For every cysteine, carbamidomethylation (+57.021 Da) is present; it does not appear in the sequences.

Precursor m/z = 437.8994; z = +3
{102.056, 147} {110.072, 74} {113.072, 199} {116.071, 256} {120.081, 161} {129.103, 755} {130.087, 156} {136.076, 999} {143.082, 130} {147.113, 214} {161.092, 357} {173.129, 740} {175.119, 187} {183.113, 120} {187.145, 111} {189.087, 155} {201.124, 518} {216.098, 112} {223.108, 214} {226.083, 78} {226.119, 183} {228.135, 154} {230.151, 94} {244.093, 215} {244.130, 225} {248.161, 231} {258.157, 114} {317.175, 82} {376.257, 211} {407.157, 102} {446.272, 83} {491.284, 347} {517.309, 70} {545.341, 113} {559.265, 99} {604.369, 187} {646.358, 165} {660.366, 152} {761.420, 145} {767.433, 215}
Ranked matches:
1. TSLNEYIDKTK, secure
Modifications: none
Explained intensity: 50%
From protein: Uncharacterized protein (HMPREF9195_01048, A0AA87TFA0)
Location: 212-222
Peak identities: imm. Y at 136.076 | y1-H2O at 129.103 | a2 at 161.092 | y4 at 491.284 | y2-NH3++ at 116.071 | y2 at 248.161 | y6 at 767.433 | y1 at 147.113 | y3 at 376.257 | y5 at 604.369 | y1-NH3 at 130.087 | b2 at 189.087 | imm. E at 102.056 | internal-NEY at 407.157 | y2-H2O at 230.151

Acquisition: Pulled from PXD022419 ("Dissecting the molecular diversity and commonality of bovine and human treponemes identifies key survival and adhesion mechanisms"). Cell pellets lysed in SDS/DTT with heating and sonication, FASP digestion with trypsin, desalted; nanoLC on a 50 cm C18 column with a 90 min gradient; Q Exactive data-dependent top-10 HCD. Conditions of this sample: material: cell pellet. The protease used was trypsin. The experiment used Q Exactive as its mass spectrometer.